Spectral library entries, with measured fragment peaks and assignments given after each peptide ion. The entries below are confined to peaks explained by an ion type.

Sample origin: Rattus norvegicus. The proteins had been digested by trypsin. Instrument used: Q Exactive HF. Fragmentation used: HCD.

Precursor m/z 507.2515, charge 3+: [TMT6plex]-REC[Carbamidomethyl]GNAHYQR
(110.07, 100) <imm(H)>
(175.12, 89) <y1>
(527.76, 46) <b7 2+>
(501.58, 45) <precursor-NH3 3+>
(466.24, 41) <y3>
(603.30, 24) <y4>
(136.08, 24) <imm(Y)>
(674.33, 23) <y5>
(302.15, 19) <y4 2+>
(230.17, 18) <cleaved tag>
(459.23, 16) <b6 2+>
(112.09, 14) <imm(R-NH3)>
(501.25, 14) <precursor-H2O 3+>
(303.18, 13) <y2>
(673.31, 13) <b9 2+>
(158.09, 13) <y1-NH3>
(609.28, 13) <b8 2+>
(423.71, 12) <b5 2+>
(846.41, 12) <b5>
(788.38, 11) <y6>
(829.38, 11) <b5-NH3>
(449.21, 10) <y3-NH3>
(917.45, 10) <b6>
(157.11, 9) <y1-H2O>
(286.15, 8) <y2-NH3>
(338.17, 7) <b3 2+>
(519.24, 7) <b7-NH3 2+>
(301.13, 6) <internal-HY>
Confidence: 99%